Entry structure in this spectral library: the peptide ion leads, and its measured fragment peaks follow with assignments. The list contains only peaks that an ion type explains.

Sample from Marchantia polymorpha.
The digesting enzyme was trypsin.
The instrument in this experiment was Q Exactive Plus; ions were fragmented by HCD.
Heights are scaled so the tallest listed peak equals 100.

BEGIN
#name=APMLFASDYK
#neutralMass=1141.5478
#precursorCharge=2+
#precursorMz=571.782
"m/z","rel_int","ion"
"104.0531","32","immonium M"
"120.0809","32","immonium F"
"129.1022","62","y1-H2O"
"130.0861","14","y1-NH3"
"136.0757","25","immonium Y"
"141.1021","84","a2"
"147.1127","31","y1"
"169.0970","70","b2"
"201.1051","41","PM-CO internal"
"229.0999","39","PM internal"
"282.1273","17","b3-H2O"
"300.1370","30","b3"
"310.1756","67","y2"
"342.1831","18","PML internal"
"385.2252","15","a4"
"413.2216","19","b4"
"421.1718","11","FASD internal"
"512.2324","20","y4"
"536.2628","37","y9(2+)"
"583.2711","32","y5"
"730.3398","90","y6"
"843.4282","100","y7"
"974.4662","72","y8"
END
How sure: very high

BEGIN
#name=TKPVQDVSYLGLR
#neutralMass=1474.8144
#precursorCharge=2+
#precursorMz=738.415
"m/z","rel_int","ion"
"136.0753","25","immonium Y"
"169.1329","37","PV-CO internal"
"171.1136","11","LG internal"
"175.1186","32","y1"
"197.1275","25","PV internal"
"212.1386","16","b2-H2O"
"228.1340","10","VQ internal"
"230.1490","33","b2"
"325.1844","12","PVQ internal"
"440.2118","17","PVQD internal"
"623.8428","100","y11(2+)"
"708.3991","19","y6"
"807.4608","23","y7"
"922.4940","30","y8"
"1050.5668","40","y9"
"1149.6266","13","y10"
"1246.6704","88","y11"
END
How sure: very high

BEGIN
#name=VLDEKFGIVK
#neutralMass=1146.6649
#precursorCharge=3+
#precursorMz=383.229
"m/z","rel_int","ion"
"102.0552","12","immonium E"
"120.0806","28","immonium F"
"129.1020","100","y1-H2O"
"130.0860","45","y1-NH3"
"147.1124","74","y1"
"185.1643","85","a2"
"213.1593","21","b2"
"246.1795","22","y2"
"318.1807","14","FGI internal"
"401.7428","32","y7-H2O(2+)"
"410.7492","11","y7(2+)"
"416.2863","20","y4"
"468.2633","36","y8(2+)"
"524.8029","37","y9(2+)"
"563.3551","59","y5"
"691.4474","24","y6"
"935.5074","12","y8"
END
How sure: very high

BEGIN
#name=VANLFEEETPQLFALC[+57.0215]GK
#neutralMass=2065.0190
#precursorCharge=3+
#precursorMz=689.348
"m/z","rel_int","ion"
"101.0709","13","immonium Q"
"102.0550","24","immonium E"
"120.0805","78","immonium F"
"129.1018","36","y1-H2O"
"143.1176","21","a2"
"171.1119","22","b2"
"198.1230","15","PQ-CO internal"
"200.1389","22","NL-CO internal"
"204.1333","27","y2"
"226.1179","79","PQ internal"
"228.1333","19","NL internal"
"261.1570","13","LF internal"
"277.1181","18","FE internal"
"285.1544","49","b3"
"339.2014","20","PQL internal"
"364.1635","63","y3"
"370.2444","14","a4"
"398.2372","25","b4"
"477.2479","41","y4"
"508.7656","31","y9-NH3(2+)"
"517.2760","89","y9(2+)"
"548.2822","66","y5"
"674.3483","12","b6"
"695.3508","100","y6"
"808.4344","73","y7"
"919.4700","15","y8-NH3"
"932.4376","12","b8"
"936.4995","16","y8"
"1015.4653","14","b9-H2O"
"1033.5443","62","y9"
END
How sure: very high